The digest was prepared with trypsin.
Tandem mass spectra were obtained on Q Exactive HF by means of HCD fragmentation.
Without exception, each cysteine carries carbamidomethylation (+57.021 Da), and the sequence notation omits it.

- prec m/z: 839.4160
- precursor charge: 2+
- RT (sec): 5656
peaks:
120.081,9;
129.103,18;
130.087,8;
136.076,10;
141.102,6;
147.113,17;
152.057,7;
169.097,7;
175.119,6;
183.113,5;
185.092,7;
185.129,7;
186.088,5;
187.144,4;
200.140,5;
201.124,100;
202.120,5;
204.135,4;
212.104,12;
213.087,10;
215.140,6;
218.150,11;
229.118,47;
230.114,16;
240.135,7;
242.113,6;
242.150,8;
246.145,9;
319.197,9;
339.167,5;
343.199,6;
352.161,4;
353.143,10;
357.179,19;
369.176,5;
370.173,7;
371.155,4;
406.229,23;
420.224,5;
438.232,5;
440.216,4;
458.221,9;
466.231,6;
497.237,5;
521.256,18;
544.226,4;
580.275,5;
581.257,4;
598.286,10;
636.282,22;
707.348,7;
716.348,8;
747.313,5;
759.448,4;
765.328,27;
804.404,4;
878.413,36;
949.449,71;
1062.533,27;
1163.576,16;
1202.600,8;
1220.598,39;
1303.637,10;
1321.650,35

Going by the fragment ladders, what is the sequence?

The precursor at m/z 839.4160 with charge 2+ has a neutral mass of 1676.817 Da.

The y ions, taken from the C-terminus, build up from water plus a proton (19.018):
y1 147.113: +128.095 = K
y2 218.150: +71.037 = A
y3 319.197: +101.047 = T
y4 406.229: +87.032 = S
y5 521.256: +115.027 = D
y6 636.282: +115.026 = D
y7 765.328: +129.046 = E
y8 878.413: +113.085 = L/I
y9 949.449: +71.036 = A
y10 1062.533: +113.084 = L/I
y11 1163.576: +101.043 = T
y12 1220.598: +57.022 = G
y13 1321.650: +101.052 = T
Between the last y ion and the whole peptide (MH+): 356.17 = a gap, not read here

b ions in order from the N-terminus, measured from a proton (1.007):
b2 229.118: +228.111 = a mass that would fit D + L/I, or E + V, or M + P
b3 357.179: +128.061 = Q
b4 458.221: +101.042 = T

Reading, N- to C-terminus: <228.111>QTGTLALEDDSTAK (unresolved stretches are given as masses). I and L are not distinguished.

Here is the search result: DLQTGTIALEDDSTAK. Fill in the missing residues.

228.111 Da is DL, whose residues add up to 228.111.
Calculated mass 1676.810 Da; observed 1676.817 Da.

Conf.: confident
Interpreted peaks: 129.103 [y1-H2O]; 130.087 [y1-NH3]; 147.113 [y1]; 185.129 [internal IA]; 187.144 [internal TI-CO]; 200.140 [y2-H2O]; 201.124 [a2]; 202.120 [internal QT-CO]; 212.104 [internal QT-H2O]; 215.140 [internal TI]; 218.150 [y2]; 229.118 [b2]; 230.114 [internal QT]; 242.150 [internal LQ]; 319.197 [y3]; 339.167 [b3-H2O]; 343.199 [internal LQT]; 357.179 [b3]; 406.229 [y4]; 440.216 [b4-H2O]; 458.221 [b4]; 497.237 [b5-H2O]; 521.256 [y5]; 598.286 [b6-H2O]; 636.282 [y6]; 716.348 [y14-H2O²⁺]; 747.313 [y7-H2O]; 765.328 [y7]; 878.413 [y8]; 949.449 [y9]; 1062.533 [y10]; 1163.576 [y11]; 1202.600 [y12-H2O]; 1220.598 [y12]; 1303.637 [y13-H2O]; 1321.650 [y13]